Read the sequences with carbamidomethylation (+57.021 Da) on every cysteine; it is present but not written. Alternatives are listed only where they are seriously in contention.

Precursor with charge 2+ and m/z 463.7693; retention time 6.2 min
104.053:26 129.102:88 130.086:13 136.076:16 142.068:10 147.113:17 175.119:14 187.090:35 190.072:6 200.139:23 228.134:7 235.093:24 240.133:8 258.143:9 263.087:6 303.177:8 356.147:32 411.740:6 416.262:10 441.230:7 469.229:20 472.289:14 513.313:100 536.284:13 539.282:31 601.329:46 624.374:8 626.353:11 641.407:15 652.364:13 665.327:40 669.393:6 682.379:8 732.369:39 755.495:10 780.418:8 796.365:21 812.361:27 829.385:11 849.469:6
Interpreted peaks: 147.113 is y1 +K; 240.133 is b2 +[Gln->pyro-Glu]-QK; 539.282 is b5 +LAD; 652.364 is b6 +L; 780.418 is b7 +Q; 129.102 is y1-H2O; 130.086 is y1-NH3; 258.143 is y2-NH3; 669.393 is y6-H2O
Top candidate: [Gln->pyro-Glu]-QKLADLQK
Conf.: 90%
Modifications: cyclisation to pyroglutamate on the N-terminus
Formula: C41H71N11O13
Calculated monoisotopic mass: 925.5233 Da
Precursor error: +0.8 ppm
Bonds covered: 4 of 7
Neutral mass: 925.524 Da

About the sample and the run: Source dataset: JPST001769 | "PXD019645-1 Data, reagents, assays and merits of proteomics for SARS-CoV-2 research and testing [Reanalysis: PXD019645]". For digestion, trypsin was used. Mass spectrometer: Orbitrap Fusion Lumos.